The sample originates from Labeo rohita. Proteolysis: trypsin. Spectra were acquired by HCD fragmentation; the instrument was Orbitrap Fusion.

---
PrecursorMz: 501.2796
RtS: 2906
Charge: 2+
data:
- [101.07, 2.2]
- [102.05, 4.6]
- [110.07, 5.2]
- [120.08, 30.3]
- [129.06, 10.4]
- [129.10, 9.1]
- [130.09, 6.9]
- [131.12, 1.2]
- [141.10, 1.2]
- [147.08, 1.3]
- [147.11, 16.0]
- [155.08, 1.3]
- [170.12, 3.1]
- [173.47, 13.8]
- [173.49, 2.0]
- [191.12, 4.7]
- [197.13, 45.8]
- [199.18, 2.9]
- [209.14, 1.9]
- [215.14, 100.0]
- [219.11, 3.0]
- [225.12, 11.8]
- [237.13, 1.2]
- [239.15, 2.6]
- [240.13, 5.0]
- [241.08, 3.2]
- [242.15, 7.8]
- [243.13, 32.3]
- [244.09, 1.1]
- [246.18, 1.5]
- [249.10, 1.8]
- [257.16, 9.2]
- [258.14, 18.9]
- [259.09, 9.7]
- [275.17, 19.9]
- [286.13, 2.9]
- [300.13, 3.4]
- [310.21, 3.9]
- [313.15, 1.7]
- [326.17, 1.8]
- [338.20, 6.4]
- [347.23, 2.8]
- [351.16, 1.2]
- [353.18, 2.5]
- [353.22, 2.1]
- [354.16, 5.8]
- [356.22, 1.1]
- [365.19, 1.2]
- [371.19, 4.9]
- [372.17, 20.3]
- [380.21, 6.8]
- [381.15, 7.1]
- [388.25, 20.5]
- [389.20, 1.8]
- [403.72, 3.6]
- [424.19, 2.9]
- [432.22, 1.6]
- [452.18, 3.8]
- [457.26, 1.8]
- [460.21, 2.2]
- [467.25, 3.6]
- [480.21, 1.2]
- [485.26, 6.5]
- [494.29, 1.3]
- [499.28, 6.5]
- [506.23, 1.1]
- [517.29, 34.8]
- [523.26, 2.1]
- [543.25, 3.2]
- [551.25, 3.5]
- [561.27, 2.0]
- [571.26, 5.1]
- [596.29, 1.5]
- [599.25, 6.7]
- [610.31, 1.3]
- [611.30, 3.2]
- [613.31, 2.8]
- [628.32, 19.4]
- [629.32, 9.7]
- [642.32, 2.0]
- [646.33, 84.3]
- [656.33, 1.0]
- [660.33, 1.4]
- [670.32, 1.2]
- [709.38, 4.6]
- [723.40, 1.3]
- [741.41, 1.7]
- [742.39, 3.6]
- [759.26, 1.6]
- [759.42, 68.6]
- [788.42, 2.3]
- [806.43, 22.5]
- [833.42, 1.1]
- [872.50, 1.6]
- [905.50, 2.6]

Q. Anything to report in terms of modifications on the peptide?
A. The answer is no.

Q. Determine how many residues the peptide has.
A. Peptide length = 8 residues.

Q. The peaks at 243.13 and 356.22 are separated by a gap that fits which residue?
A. They sit 113.09 apart, and that matches leucine or isoleucine (L/I) (residue mass 113.08).

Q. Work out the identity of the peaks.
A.
- Imm-Q, 101.07
- a1, 102.05
- y1-H2O, 129.10
- y1-NH3, 130.09
- y1, 147.11
- a2, 215.14
- b2-H2O, 225.12
- internal EE-H2O, 241.08
- internal LQ, 242.15
- b2, 243.13
- y2-H2O, 257.16
- y2-NH3, 258.14
- internal EE, 259.09
- y2, 275.17
- b3-H2O, 338.20
- internal ELQ-H2O, 353.18
- internal IEE-H2O, 354.16
- b3, 356.22
- internal ELQ, 371.19
- internal IEE, 372.17
- y6++, 380.21
- y3, 388.25
- a4, 457.26
- b4-H2O, 467.25
- b4, 485.26
- y4-H2O, 499.28
- y4, 517.29
- b5-H2O, 596.29
- y5-H2O, 628.32
- y5, 646.33
- y6-H2O, 741.41
- y6-NH3, 742.39
- y6, 759.42
- y7, 872.50

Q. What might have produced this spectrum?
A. EIIEELQK, probability 0.99
Likely interfering peptide: FADQHVPGSAFTVK/3 at m/z 501.92, with b2 219.11, y2 246.18, y3 347.23, y4 494.29, b5 599.25, y7 709.38, y8 806.43, y9 905.50